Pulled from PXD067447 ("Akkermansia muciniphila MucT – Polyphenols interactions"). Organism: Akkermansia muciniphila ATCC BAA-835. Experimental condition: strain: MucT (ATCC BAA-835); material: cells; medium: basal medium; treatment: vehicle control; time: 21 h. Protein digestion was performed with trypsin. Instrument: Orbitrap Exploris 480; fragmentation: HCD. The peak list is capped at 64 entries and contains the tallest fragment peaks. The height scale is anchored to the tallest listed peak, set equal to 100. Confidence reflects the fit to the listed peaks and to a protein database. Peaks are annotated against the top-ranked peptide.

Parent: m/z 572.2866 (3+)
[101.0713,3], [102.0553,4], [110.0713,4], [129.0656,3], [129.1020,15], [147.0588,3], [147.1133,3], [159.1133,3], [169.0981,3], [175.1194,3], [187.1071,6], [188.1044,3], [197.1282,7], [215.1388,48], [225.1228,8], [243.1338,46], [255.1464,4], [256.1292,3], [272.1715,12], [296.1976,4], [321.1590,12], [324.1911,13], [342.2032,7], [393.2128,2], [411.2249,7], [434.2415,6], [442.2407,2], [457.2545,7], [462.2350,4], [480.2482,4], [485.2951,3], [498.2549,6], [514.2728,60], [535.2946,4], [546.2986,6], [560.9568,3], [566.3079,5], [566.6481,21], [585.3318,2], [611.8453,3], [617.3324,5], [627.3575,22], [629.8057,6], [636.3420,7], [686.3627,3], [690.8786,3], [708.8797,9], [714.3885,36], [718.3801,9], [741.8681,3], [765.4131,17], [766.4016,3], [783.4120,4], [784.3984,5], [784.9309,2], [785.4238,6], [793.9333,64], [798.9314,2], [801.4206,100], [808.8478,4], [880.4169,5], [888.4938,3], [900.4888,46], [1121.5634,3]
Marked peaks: 147.1133 = y(1) +K | 321.1590 = y(2) +C[Propionamide] | 434.2415 = y(3) +I | 535.2946 = y(4) +T | 636.3420 = y(5) +T | 880.4169 = y(7) +DE | 1121.5634 = y(9) +LQ | 629.8057 = y(10)++ +H | 686.3627 = y(11)++ +L | 129.1020 = y(1)-H2O | 741.8681 = y(12)-NH3++ | 188.1044 = a(2) | 101.0713 = imm. Q | 102.0553 = imm. E | 110.0713 = imm. H
Suggested sequence: NTQLHLQDETTIC[Propionamide]K [tentative, 40%]